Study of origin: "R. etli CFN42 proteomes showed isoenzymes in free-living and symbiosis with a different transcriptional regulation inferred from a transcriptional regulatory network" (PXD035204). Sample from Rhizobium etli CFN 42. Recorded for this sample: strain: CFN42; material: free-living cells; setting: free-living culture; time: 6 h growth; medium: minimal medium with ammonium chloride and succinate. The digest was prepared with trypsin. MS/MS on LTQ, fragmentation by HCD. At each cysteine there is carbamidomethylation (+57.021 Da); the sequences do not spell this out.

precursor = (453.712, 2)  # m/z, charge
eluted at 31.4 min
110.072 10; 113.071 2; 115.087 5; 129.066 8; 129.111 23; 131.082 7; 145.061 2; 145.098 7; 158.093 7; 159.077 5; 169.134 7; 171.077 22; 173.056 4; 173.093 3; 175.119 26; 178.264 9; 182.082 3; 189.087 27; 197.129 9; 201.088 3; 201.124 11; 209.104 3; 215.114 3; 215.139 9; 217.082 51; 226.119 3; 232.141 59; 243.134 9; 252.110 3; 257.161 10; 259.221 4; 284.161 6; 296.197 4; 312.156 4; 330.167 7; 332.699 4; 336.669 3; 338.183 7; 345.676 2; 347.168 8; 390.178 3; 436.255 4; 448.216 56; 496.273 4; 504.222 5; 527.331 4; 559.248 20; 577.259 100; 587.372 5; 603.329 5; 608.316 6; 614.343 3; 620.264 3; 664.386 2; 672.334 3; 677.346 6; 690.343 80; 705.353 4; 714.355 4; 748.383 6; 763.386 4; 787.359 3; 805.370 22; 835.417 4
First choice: TDIETDGR
Assignment confidence: 0.99
Next best: none found
Molecular formula: C35H59N11O17
Bond coverage: 7 of 7
Protein's organism: Rhizobium etli
Residues whose order the peaks leave open: none
Interpreted peaks:
m/z 145.061: int(DG-CO)
m/z 158.093: y1-NH3
m/z 173.056: int(DG)
m/z 175.119: y1
m/z 189.087: a2
m/z 215.114: y2-NH3
m/z 215.139: int(IE-CO)
m/z 217.082: b2
m/z 232.141: y2
m/z 243.134: int(IE)
m/z 312.156: b3-H2O
m/z 330.167: b3
m/z 336.669: y6-H2O(2+)
m/z 345.676: y6(2+)
m/z 347.168: y3
m/z 448.216: y4
m/z 559.248: y5-H2O
m/z 577.259: y5
m/z 672.334: y6-H2O
m/z 690.343: y6
m/z 787.359: y7-H2O
m/z 805.370: y7